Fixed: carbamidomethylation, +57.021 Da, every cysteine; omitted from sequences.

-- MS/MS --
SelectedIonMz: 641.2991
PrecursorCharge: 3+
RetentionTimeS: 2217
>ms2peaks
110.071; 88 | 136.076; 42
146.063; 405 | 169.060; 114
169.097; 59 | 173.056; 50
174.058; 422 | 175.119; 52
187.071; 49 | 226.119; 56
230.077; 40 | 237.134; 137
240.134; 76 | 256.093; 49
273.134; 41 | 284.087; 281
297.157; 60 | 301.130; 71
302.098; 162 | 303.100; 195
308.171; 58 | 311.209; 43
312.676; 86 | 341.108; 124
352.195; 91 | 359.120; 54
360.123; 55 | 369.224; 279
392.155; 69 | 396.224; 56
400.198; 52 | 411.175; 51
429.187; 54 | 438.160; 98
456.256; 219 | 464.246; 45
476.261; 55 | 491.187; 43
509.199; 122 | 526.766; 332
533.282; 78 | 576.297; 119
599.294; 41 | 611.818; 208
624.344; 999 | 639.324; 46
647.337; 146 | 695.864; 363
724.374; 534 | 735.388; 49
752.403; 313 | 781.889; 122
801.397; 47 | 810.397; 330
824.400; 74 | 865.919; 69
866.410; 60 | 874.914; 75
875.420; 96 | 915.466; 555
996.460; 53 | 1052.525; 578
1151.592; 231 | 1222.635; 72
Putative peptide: (carb)-MEGNGPAAVHYQPASPPR, probability 90%
Bonds covered: 12 of 17
Organism: Homo sapiens
Neutral mass: 1920.875 Da
Order not shown by the fragments: M1-N4, P13-A14
Ions assigned:
110.07	imm H
136.08	imm Y
169.06	int(EG-H2O)
169.10	int(PA)
175.12	y1
187.07	int(EG)
226.12	int(QP)
237.13	int(VH)
240.13	int(PAA)
273.13	int(HY-CO)
297.16	int(QPA)
301.13	int(HY)
308.17	int(AVH)
312.68	y6^2
352.20	y3-NH3
369.22	y3
400.20	int(VHY)
429.19	int(HYQ)
456.26	y4
476.26	int(PAAVH)
526.77	y9^2
576.30	y10^2
611.82	y11^2
624.34	y6
639.32	int(PAAVHY)
647.34	y12^2
695.86	y13^2
724.37	y14^2
752.40	y7
801.40	y16-NH3^2
865.92	y17-NH3^2
915.47	y8
1052.53	y9
1151.59	y10
1222.64	y11

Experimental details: Sample from Homo sapiens. The protein sample was treated with trypsin for digestion. Peptides were fragmented with HCD.